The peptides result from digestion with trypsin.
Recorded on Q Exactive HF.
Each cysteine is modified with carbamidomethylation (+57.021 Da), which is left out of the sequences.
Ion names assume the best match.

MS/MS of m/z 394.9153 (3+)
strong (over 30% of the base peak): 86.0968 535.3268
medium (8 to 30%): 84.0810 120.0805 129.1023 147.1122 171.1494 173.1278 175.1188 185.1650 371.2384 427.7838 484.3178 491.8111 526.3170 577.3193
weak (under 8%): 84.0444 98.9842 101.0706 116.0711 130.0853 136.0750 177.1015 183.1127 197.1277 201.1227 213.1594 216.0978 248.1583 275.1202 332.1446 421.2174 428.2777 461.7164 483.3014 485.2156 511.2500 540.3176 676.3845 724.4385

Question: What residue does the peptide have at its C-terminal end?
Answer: R = arginine.

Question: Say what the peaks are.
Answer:
86.0968  imm L/I
535.3268  y9++
491.8111  y8++
185.1650  int. VI-CO
175.1188  y1
427.7838  y7++
173.1278  a2
484.3178  y4
371.2384  y6++
526.3170  y9-H2O++
216.0978  int. SQ
101.0706  imm Q
201.1227  b2
183.1127  b2-H2O
213.1594  int. VI
197.1277  int. PV
483.3014  y8-NH3++
724.4385  y6-NH3
84.0444  imm Q-NH3

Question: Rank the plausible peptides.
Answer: LSQLTRPVIR [high]

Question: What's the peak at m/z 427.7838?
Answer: The peak at m/z 427.7838 is y7++: the last 7 residues (LTRPVIR), charge 2+.

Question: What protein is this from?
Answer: YugS (BATR1942_13485, A0ABN3ZC52), residues 281 to 290.